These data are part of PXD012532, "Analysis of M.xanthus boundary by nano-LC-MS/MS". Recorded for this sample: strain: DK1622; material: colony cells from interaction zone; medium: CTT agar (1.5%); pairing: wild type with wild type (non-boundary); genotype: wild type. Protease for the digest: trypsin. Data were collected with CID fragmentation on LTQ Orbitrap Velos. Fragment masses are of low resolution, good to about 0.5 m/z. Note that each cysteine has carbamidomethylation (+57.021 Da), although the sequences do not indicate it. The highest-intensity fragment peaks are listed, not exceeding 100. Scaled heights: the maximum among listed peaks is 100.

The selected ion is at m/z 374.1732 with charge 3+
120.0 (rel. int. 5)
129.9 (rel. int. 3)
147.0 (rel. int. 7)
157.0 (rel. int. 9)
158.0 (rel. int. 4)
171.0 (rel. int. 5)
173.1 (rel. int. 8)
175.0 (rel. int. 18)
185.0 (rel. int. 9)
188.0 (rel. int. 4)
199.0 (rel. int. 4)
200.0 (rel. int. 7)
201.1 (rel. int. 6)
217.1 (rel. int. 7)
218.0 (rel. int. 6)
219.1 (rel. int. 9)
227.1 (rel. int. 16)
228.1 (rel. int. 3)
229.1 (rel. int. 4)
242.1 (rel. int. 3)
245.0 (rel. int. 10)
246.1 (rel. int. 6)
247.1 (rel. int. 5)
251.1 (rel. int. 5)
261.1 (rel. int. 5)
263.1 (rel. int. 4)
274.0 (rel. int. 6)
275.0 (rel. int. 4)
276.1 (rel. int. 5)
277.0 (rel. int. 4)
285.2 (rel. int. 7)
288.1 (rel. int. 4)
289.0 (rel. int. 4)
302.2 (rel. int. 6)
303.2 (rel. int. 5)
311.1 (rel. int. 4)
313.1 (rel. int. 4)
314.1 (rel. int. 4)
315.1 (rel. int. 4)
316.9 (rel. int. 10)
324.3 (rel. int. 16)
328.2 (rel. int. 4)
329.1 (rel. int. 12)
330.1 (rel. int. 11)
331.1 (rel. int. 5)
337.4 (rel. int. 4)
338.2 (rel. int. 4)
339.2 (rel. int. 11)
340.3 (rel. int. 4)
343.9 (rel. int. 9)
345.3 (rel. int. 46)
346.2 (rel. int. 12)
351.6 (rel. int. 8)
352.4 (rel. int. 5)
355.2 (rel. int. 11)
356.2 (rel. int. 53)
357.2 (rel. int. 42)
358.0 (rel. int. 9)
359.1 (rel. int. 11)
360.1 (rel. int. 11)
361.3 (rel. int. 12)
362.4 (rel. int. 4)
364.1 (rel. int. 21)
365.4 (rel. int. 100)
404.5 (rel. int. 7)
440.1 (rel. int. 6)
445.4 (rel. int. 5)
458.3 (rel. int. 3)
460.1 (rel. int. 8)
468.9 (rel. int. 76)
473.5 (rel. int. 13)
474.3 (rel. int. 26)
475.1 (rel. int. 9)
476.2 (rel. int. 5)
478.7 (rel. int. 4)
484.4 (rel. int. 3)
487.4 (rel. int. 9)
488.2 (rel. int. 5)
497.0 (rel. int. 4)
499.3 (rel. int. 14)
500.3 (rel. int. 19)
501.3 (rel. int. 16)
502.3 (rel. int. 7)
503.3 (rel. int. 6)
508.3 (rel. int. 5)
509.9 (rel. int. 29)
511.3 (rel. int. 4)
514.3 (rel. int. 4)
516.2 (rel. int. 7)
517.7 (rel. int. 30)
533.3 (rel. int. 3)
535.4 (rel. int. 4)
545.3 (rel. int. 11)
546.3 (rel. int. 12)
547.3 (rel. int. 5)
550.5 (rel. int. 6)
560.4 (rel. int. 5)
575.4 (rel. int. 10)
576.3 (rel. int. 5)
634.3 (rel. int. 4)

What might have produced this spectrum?
SPGAFFDHDK
Match confidence: very high, 99%
Competing matches: none close

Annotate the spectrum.
b2 185.0
b3 242.1
y9+++ 345.3
y8++ 468.9
y4 514.3